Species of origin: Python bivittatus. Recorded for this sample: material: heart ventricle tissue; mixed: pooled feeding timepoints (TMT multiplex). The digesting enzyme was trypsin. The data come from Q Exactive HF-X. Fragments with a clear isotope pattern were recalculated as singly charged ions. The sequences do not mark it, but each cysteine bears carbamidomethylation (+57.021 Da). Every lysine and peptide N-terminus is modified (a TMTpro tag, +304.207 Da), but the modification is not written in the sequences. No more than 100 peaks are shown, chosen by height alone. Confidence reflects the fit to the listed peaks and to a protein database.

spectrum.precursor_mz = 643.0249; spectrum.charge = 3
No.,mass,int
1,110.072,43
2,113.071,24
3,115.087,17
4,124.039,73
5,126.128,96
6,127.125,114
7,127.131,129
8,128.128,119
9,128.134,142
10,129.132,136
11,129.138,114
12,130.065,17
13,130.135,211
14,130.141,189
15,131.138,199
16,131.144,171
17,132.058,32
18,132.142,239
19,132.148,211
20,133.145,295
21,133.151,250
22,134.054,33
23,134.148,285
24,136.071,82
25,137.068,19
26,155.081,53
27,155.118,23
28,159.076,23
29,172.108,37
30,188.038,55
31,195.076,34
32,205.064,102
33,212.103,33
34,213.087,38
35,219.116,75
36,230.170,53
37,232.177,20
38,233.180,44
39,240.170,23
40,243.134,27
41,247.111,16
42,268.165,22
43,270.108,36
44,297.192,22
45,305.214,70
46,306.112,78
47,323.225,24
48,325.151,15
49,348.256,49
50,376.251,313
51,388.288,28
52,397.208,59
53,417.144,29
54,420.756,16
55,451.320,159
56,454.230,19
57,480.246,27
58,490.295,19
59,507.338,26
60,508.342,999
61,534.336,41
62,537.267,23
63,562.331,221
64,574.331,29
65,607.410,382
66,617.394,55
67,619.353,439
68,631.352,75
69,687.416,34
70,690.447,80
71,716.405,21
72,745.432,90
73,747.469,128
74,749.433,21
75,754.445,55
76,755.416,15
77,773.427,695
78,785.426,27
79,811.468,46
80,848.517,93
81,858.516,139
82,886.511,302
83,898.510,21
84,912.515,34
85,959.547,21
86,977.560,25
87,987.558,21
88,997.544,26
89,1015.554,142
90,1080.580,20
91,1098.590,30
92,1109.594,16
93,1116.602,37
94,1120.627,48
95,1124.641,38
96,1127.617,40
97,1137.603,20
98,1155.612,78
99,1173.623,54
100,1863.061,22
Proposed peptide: AWGPGLETGM(+15.99)VGK
Chance of being right: 0.99
Precursor error: -0.1 ppm | Share of listed intensity explained: 85% | Bond coverage: 12 of 12 | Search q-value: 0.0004 | Protein: Filamin-C (FLNC, A0A9F5IMK9) | Organism: Python bivittatus
Peak annotations:
y1	451.320
y2	508.342
y3	607.410
y4	754.445
y5	811.468
y6	912.515
b1	376.251
b2	562.331
b3	619.353
b4	716.405
b5	773.427
b6	886.511
b7	1015.554
b8	1116.602
b9	1173.623
y4-CH4SO	690.447
y5-CH4SO	747.469
y6-CH4SO	848.517
y7-CH4SO	977.560
b5-H2O	755.416
b7-H2O	997.544
b8-H2O	1098.590
b9-H2O	1155.612
a1	348.256
a2	534.336
a5	745.432
a6	858.516
a7	987.558
internal GP	155.081
internal TG	159.076
internal GM(+15.99)	205.064
internal GPG	212.103
internal M(+15.99)V-CO	219.116
internal LE	243.134
internal M(+15.99)V	247.111
internal PGL	268.165
internal TGM(+15.99)	306.112
internal PGLE	397.208
tag ion	305.214
reporter ion	126.128
reporter ion	127.125
reporter ion	127.131
reporter ion	128.128
reporter ion	128.134
reporter ion	129.132
reporter ion	129.138
reporter ion	130.135
reporter ion	130.141
reporter ion	131.138
reporter ion	131.144
reporter ion	132.142
reporter ion	132.148
reporter ion	133.145
reporter ion	133.151
reporter ion	134.148